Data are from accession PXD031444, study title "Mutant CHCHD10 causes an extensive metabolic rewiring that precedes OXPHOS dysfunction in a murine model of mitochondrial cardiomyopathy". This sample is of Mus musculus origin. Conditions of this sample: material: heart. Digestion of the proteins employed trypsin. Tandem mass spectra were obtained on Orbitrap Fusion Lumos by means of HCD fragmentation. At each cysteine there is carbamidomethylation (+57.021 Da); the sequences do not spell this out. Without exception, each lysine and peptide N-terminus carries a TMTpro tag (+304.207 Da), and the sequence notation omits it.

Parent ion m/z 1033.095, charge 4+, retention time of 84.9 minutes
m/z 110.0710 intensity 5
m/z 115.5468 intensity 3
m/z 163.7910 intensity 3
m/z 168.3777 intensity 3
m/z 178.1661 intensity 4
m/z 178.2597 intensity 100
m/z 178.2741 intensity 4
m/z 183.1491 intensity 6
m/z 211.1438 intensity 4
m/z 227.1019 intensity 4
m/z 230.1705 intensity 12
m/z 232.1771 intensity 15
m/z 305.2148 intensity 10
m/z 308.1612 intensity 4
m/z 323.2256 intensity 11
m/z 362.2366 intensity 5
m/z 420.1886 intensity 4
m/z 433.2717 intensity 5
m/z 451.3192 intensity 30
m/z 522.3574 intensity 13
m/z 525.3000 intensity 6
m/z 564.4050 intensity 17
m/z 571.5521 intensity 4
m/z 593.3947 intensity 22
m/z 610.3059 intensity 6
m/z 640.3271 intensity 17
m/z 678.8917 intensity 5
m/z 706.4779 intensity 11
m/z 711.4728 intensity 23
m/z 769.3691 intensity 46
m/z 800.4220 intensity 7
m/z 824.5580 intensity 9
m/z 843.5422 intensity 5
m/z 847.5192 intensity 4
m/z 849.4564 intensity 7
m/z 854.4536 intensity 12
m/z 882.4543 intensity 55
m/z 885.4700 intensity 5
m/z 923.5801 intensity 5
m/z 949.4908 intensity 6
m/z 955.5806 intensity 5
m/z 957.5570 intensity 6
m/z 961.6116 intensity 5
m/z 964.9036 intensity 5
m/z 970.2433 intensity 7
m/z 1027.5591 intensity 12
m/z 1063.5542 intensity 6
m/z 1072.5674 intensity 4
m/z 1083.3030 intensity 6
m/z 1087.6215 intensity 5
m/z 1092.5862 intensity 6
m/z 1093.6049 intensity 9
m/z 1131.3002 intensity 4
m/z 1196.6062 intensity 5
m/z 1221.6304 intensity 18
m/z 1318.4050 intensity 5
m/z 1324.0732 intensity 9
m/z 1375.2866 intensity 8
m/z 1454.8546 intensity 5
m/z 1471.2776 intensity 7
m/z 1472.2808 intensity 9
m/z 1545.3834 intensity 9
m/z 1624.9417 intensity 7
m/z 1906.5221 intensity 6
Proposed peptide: GYDEIPLEPNDKTEILKEGNHLFLK (prob. 99%)
Modified residues: only the fixed ones | Molecular formula: C164[13C]28H306N36[15N]8O54 | Explained intensity: 42% | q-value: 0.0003 | Precursor neutral mass: 4128.351 Da
Fragment ions: 110.0710 -> imm. H, 305.2148 -> tag ion, 362.2366 -> b1, 451.3192 -> y1, 525.3000 -> b2, 564.4050 -> y2, 640.3271 -> b3, 711.4728 -> y3, 769.3691 -> b4, 824.5580 -> y4, 847.5192 -> y9^2+, 854.4536 -> a5, 882.4543 -> b5, 961.6116 -> y5, 970.2433 -> y17^3+, 1083.3030 -> y20^3+, 1092.5862 -> b7, 1221.6304 -> b8, 1454.8546 -> y17^2+